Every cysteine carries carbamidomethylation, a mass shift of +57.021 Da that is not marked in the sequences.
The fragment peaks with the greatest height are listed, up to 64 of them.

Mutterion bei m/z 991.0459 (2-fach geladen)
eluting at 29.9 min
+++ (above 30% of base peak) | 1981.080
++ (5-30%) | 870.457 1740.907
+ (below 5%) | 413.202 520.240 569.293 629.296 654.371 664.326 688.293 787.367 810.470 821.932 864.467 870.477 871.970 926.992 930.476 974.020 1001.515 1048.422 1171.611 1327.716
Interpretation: IKPSVEGVGIHSIKEEMK (prob. 90%)
Backbone bonds with an ion: 7 of 17
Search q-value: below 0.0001
Neutral mass: 1980.077 Da
Marked peaks: 1981.08 prec, 870.46 y16^2, 654.37 b6, 1171.61 y10, 821.93 y15^2, 810.47 b8, 1001.52 y8, 864.47 y7, 1327.72 y12, 664.33 y5

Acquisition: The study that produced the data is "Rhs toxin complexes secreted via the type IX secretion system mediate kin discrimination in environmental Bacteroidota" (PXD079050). organism=Chryseobacterium nematophagum. Sample details: material: culture supernatant (secreted proteins); genotype: wild type; time: overnight culture; extract: TCA precipitation. Protease used: trypsin. Data were collected on timsTOF HT.